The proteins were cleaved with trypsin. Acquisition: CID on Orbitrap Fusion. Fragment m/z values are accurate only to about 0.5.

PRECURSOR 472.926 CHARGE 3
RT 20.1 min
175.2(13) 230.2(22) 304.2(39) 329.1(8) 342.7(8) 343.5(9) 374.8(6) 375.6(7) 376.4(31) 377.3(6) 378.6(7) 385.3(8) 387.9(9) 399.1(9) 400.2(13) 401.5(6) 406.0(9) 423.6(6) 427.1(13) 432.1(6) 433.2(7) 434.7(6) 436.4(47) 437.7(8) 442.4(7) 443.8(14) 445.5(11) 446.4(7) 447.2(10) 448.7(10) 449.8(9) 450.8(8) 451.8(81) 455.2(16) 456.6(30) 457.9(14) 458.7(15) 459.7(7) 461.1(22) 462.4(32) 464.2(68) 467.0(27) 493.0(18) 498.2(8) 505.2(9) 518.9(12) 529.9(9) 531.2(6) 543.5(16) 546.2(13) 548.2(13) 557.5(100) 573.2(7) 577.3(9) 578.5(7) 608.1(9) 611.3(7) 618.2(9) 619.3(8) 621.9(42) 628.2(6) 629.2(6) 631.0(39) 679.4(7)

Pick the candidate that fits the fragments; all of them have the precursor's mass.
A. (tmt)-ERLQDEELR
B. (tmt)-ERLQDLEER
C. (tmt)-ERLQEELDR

Answer: B

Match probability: 99%
Fragment assignments: 175.2 is y1 | 304.2 is y2 | 433.2 is y3 | 436.4 is b5++ | 451.8 is y7++ | 467.0 is parent-H2O+++ | 493.0 is b6++ | 529.9 is y8++ | 546.2 is y4 | 557.5 is b7++ | 621.9 is b8++